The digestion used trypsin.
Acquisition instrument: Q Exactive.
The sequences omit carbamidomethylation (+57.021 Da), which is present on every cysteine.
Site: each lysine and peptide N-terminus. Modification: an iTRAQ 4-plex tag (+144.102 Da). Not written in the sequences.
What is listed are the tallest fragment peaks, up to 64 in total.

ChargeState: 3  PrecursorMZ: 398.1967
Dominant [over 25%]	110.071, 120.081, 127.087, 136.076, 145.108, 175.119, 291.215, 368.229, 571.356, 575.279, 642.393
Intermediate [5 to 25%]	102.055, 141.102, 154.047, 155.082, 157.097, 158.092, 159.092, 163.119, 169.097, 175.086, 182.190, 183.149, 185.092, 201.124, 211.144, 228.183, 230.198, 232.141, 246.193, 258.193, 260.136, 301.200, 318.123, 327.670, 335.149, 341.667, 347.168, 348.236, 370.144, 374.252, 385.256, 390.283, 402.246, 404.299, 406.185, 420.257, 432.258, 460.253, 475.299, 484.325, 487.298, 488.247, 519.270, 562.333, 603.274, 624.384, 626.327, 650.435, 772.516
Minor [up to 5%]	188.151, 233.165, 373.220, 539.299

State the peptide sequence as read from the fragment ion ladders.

Precursor (3+) at m/z 398.1967: neutral mass 1191.568 Da.

The y series is read from the C-terminus and starts from water plus a proton (19.018):
y1 175.119: +156.101 = R
y2 335.149: +160.030 = C(+57.02)
y3 406.185: +71.036 = A
y4 519.270: +113.085 = L/I
From the final y ion to the whole peptide (MH+): 673.31 = an unresolved gap

We read the b series from the N-terminus, starting from a proton (1.007):
b1 260.136: +259.129 = D with the terminal +144.10
b2 373.220: +113.084 = L/I
b3 488.247: +115.027 = D
b4 603.274: +115.027 = D

From b 603.274, y 519.270 and the neutral mass: 71.04 = A

Matched to DLDDALACR, 1191.568 Da calc. Caveat: nothing in these steps tells L from I.

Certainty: 0.99
Peak assignments: 145.11 whole tag; 158.09 y1-17; 175.12 y1; 232.14 a1; 260.14 b1; 318.12 y2-17; 335.15 y2; 373.22 b2; 406.19 y3; 460.25 a3; 488.25 b3; 519.27 y4; 575.28 a4; 603.27 b4